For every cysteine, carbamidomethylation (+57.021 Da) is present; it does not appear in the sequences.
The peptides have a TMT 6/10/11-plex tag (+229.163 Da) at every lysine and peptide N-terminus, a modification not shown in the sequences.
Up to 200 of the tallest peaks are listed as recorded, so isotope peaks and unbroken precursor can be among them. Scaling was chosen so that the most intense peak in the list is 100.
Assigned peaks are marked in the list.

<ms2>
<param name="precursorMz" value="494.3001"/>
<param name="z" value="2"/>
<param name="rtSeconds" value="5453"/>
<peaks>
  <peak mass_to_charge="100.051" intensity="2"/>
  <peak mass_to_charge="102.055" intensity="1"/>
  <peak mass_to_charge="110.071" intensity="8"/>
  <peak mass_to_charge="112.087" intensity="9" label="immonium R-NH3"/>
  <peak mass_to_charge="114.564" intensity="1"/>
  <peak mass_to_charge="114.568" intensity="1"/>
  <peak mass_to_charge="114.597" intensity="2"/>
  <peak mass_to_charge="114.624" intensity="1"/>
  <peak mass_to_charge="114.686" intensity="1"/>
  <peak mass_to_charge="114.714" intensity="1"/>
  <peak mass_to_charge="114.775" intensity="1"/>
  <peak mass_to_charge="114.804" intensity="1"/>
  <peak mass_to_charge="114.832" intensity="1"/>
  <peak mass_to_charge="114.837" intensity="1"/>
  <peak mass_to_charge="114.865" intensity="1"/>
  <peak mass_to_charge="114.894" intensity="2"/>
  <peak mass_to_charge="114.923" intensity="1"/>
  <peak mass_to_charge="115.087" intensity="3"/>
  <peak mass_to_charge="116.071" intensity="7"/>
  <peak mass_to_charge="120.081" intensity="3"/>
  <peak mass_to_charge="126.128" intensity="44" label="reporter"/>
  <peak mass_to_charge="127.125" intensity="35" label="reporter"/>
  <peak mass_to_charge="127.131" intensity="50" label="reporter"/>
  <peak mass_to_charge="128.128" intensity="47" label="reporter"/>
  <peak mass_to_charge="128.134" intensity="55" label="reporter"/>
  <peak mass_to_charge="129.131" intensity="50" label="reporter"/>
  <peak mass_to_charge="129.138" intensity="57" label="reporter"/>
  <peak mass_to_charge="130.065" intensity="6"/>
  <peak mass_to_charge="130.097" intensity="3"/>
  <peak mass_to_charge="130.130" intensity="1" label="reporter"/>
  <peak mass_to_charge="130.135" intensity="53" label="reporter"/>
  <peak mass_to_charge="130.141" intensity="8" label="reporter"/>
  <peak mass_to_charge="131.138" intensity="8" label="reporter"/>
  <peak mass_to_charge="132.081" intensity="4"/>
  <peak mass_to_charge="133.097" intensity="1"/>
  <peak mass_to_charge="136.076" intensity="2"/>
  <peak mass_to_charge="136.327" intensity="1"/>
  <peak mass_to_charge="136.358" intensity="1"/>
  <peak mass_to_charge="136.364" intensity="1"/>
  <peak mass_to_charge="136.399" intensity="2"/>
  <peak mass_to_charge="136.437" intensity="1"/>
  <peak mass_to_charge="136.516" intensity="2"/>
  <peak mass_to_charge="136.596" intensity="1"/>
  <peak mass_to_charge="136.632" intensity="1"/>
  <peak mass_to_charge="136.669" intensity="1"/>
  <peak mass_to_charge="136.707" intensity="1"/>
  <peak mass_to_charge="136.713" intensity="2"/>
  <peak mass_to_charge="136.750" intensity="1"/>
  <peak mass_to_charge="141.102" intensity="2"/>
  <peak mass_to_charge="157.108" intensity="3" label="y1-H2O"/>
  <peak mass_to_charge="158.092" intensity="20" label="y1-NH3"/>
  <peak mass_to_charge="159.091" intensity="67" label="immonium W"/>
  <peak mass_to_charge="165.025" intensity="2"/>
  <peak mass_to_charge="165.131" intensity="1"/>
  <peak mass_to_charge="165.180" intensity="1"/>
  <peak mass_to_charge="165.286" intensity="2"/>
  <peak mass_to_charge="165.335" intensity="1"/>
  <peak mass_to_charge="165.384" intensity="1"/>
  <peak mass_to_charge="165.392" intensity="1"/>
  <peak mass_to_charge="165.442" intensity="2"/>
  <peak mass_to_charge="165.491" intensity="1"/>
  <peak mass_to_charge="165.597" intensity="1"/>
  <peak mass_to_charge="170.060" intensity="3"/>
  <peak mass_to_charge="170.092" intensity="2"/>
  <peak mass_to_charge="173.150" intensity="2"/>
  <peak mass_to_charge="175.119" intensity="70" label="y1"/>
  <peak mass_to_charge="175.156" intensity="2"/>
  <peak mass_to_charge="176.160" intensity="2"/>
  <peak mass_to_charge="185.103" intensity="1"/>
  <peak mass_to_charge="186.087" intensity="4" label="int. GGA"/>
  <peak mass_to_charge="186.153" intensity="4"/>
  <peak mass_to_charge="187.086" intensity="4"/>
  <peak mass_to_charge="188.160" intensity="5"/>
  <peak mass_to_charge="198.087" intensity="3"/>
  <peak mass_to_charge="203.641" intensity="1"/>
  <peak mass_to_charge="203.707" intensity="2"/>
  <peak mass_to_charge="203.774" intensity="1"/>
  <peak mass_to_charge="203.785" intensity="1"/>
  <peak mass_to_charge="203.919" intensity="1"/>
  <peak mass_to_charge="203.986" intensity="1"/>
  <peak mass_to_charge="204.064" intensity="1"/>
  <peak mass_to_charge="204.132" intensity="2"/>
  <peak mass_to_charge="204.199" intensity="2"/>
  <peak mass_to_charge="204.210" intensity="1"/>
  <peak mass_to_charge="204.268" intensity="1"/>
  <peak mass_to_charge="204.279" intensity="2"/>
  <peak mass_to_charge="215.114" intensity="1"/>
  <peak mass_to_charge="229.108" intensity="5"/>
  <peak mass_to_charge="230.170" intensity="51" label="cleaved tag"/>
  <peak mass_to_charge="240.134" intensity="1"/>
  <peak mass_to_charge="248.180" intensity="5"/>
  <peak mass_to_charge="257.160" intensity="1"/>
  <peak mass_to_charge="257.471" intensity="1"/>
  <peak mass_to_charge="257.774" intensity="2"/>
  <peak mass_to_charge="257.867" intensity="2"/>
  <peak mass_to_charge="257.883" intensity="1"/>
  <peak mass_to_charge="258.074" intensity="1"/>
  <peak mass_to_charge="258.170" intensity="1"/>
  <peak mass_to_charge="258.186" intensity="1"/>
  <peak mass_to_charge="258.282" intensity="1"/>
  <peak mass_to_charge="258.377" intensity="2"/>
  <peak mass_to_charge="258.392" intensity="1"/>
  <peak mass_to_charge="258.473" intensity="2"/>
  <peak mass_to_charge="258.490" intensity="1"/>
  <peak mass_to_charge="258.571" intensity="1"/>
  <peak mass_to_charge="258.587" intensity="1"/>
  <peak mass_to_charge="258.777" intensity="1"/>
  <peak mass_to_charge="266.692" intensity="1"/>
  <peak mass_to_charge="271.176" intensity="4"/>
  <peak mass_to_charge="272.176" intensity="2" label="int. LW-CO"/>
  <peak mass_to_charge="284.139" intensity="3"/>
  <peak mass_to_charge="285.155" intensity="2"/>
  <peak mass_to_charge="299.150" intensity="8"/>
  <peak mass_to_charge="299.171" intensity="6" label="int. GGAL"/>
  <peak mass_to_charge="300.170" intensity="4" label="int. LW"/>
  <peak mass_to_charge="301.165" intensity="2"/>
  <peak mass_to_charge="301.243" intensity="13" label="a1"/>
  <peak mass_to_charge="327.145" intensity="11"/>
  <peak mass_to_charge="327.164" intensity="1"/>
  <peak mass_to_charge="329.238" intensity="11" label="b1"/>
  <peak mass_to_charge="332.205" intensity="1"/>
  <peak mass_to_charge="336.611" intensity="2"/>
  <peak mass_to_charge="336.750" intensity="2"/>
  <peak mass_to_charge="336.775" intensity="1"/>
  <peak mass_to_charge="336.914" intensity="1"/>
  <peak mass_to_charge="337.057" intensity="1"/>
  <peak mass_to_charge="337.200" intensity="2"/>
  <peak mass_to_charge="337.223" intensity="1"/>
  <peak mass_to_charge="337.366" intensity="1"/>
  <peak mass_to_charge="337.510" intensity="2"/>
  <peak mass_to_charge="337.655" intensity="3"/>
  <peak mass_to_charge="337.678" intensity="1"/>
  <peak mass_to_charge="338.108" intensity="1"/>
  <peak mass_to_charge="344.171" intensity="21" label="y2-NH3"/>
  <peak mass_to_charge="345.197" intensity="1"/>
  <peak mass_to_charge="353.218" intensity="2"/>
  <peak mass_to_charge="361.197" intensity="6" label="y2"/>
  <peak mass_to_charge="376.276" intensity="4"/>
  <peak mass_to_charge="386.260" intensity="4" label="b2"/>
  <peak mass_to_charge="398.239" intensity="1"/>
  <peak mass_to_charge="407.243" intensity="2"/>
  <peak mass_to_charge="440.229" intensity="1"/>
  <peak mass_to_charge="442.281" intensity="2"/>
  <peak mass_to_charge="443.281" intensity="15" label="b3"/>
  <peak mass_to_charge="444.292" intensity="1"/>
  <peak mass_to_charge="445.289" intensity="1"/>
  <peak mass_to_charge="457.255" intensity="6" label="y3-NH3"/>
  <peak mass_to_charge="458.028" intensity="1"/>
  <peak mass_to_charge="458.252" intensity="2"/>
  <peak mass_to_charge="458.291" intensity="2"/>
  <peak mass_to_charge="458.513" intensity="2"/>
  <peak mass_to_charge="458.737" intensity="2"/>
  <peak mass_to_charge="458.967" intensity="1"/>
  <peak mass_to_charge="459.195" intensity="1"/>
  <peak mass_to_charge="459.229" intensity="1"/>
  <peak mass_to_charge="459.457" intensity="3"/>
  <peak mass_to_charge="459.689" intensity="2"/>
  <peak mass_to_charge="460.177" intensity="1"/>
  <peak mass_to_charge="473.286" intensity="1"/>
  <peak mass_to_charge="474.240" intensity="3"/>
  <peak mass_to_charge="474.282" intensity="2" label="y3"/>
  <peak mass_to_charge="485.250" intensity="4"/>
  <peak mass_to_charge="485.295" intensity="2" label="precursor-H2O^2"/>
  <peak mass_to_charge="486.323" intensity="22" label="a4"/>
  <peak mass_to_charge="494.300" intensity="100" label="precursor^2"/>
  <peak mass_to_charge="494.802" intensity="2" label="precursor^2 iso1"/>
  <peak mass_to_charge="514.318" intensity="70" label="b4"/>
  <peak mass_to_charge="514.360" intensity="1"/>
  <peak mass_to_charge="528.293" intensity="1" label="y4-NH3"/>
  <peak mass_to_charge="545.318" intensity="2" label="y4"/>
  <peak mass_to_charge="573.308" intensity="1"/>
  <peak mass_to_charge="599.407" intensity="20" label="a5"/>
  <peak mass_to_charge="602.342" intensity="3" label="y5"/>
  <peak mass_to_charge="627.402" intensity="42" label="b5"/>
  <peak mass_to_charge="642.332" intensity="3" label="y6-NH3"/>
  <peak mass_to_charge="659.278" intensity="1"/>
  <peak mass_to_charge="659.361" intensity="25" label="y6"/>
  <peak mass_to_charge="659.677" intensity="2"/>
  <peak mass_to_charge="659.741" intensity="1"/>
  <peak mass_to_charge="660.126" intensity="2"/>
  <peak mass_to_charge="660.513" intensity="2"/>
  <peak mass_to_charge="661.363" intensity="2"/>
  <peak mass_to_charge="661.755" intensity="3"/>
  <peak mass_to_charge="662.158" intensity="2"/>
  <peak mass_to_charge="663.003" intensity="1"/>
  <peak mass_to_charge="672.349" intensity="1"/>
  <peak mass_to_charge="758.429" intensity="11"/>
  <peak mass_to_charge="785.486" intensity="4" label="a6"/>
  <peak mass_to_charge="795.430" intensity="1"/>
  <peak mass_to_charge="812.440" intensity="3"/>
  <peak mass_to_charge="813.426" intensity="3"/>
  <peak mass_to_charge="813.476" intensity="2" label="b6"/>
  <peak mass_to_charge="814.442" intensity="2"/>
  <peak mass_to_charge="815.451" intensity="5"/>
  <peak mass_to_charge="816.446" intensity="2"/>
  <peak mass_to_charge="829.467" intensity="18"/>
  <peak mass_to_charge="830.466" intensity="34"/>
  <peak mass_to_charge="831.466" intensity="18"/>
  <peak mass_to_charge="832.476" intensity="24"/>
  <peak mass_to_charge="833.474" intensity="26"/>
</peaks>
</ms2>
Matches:
#1 VGGALWR - 99%
Theoretical neutral mass: 986.5864 Da; Precursor mass error: -0.8 ppm; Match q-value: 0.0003; From protein: Laminin subunit alpha-4 (Lama4, P97927); Organism: Mus musculus

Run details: Sample origin: Mus musculus. The peptides come from proteins digested with trypsin. Acquisition: HCD on Q Exactive.